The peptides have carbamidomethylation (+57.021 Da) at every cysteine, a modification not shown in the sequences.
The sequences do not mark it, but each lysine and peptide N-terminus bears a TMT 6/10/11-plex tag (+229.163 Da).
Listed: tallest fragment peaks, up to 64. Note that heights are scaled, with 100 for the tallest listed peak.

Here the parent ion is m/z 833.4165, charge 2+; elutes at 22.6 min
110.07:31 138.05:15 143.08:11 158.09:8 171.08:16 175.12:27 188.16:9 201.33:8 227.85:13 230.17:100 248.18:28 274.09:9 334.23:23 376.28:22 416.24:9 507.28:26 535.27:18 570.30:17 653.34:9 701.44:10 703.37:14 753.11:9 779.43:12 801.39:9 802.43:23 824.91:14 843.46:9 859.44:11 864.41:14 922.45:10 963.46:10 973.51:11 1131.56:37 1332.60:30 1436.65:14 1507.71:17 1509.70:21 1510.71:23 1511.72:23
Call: SW[Dioxidation]PAVGNCSSALR
Confidence in the match: 90%
Matched intensity: 48%
Observed mass: 1664.818 Da
Peak identities:
| m/z | ion |
|---|---|
| 230.17 | tag ion |
| 1131.56 | y11 |
| 1332.60 | y12-NH3 |
| 175.12 | y1 |
| 507.28 | a2 |
| 802.43 | b5 |
| 535.27 | b2 |
| 864.41 | y8 |
| 824.91 | p-NH3++ |
| 703.37 | b4 |
| 859.44 | b6 |
| 973.51 | b7 |
| 963.46 | y9 |
| 158.09 | y1-NH3 |

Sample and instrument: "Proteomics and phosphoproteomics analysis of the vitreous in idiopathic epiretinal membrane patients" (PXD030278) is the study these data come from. Material from Homo sapiens was analysed. Experimental condition: material: vitreous humor. Digestion enzyme: trypsin. Fragmentation by HCD; spectra measured on Orbitrap Exploris 480.